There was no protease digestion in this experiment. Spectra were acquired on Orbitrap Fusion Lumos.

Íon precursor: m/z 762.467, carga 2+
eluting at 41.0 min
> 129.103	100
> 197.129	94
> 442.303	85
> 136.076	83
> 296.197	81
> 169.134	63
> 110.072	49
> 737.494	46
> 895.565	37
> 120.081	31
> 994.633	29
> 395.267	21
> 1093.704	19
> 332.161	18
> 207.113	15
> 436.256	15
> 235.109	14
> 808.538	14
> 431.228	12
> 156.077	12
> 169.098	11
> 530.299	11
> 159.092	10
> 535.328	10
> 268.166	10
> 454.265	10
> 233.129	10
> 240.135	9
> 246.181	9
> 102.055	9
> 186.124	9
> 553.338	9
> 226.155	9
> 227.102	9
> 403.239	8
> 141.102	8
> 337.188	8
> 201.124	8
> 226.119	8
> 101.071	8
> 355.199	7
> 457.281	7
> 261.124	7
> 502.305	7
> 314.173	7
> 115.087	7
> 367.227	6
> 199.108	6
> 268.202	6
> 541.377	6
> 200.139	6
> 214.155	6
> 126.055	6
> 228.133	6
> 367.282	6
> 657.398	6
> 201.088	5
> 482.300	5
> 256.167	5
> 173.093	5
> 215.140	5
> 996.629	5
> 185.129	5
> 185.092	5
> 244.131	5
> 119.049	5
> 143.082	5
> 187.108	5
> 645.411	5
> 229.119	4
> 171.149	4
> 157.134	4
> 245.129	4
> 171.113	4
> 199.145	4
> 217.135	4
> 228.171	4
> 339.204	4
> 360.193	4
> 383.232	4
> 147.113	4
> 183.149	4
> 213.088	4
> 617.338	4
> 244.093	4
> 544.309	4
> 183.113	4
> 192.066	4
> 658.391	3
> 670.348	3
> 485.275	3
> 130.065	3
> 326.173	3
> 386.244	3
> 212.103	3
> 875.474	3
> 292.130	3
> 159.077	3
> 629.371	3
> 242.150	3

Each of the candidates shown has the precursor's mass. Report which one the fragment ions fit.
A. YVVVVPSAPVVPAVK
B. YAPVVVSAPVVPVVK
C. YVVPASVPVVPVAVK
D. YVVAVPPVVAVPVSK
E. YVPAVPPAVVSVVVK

Final answer: B, YAPVVVSAPVVPVVK. Series b and y, matched ions: 3 for A, 15 for B, 6 for C, 3 for D and 7 for E.

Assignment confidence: confident, 99%
Fragment assignments: 129.10 y1-H2O, 442.30 y4, 136.08 imm. Y, 296.20 PVV internal, 737.49 y7, 895.57 y9, 994.63 y10, 395.27 PVVV internal, 1093.70 y11, 332.16 b3, 207.11 a2, 235.11 b2, 808.54 y8, 431.23 b4, 530.30 b5, 268.17 APV internal, 246.18 y2, 553.34 PVVVSA internal, 355.20 VSAP internal, 502.31 a5, 541.38 y5, 482.30 PVVVS internal, 645.41 y13++, 228.17 y2-H2O, 147.11 y1, 629.37 b6